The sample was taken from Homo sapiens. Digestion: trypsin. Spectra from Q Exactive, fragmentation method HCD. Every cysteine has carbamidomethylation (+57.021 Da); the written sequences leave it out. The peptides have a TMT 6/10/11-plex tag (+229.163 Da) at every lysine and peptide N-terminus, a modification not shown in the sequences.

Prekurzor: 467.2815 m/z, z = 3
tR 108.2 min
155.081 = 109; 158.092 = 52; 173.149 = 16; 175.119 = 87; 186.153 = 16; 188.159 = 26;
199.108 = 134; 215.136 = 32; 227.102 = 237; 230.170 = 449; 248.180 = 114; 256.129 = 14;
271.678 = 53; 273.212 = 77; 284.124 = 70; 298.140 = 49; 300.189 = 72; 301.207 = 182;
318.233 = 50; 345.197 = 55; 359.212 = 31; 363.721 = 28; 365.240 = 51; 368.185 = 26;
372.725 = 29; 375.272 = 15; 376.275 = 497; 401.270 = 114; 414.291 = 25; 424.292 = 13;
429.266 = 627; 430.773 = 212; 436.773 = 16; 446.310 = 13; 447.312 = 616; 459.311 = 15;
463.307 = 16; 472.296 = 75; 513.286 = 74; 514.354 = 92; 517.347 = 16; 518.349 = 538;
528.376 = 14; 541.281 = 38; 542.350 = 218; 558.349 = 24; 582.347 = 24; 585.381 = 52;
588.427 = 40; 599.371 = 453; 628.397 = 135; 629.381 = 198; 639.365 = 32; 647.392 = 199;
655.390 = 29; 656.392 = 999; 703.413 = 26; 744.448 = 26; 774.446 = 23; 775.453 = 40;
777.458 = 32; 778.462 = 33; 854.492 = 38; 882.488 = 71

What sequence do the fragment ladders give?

The precursor has m/z 467.2815 and charge 3+, which gives a neutral mass of 1398.823 Da.

Stepping through the y ions from the C-terminus, beginning from water plus a proton (19.018):
y1 376.275: +357.257 = K(+229.16)
y2 447.312: +71.037 = A
y3 518.349: +71.037 = A
y4 647.392: +129.043 = E
y5 744.448: +97.056 = P
MH+ - last y ion: 655.38 = unidentified residues

Beginning at a proton (1.007), read the b ions from the N-terminus:
b1 301.207: +300.200 = A with the terminal +229.16
b2 429.266: +128.059 = Q
b3 542.350: +113.084 = L/I
b4 599.371: +57.021 = G
b5 656.392: +57.021 = G
b7 882.488: +226.096 = perhaps E + P (order unknown)
From the last b ion to the whole peptide (MH+ - H2O): 499.33 = unidentified residues

AQLGGPEAAK is the matched peptide, and its calculated mass is 1398.824 Da. The mass differences alone cannot distinguish L from I.

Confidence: almost certain, 99%
Ion assignments:
| m/z | ion |
|---|---|
| 155.08 | internal-GP |
| 199.11 | internal-PE-CO |
| 227.10 | internal-PE |
| 230.17 | whole tag |
| 273.21 | a1 |
| 284.12 | internal-GPE |
| 298.14 | internal-PEA |
| 301.21 | b1 |
| 363.72 | y5-H2O++ |
| 372.73 | y5++ |
| 376.28 | y1 |
| 401.27 | a2 |
| 429.27 | b2 |
| 447.31 | y2 |
| 514.35 | a3 |
| 518.35 | y3 |
| 542.35 | b3 |
| 582.35 | b4-NH3 |
| 599.37 | b4 |
| 628.40 | a5 |
| 629.38 | y4-H2O |
| 639.37 | b5-NH3 |
| 647.39 | y4 |
| 656.39 | b5 |
| 744.45 | y5 |
| 854.49 | a7 |
| 882.49 | b7 |